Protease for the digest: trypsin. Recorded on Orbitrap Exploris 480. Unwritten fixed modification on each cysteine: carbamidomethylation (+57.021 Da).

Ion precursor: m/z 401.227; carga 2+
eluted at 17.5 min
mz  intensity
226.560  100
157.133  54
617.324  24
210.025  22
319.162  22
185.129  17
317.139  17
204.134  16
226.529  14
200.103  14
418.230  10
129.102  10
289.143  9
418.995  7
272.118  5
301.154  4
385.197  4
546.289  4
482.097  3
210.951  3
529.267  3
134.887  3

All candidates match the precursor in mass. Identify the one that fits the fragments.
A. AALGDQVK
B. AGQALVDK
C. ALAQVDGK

Which one? C, ALAQVDGK.

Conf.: 99%
Peak annotations: y1-H2O = 129.10; a2 = 157.13; b2 = 185.13; internal-AQ = 200.10; y2 = 204.13; y3-H2O = 301.15; y3 = 319.16; y4 = 418.23; y5-NH3 = 529.27; y5 = 546.29; y6 = 617.32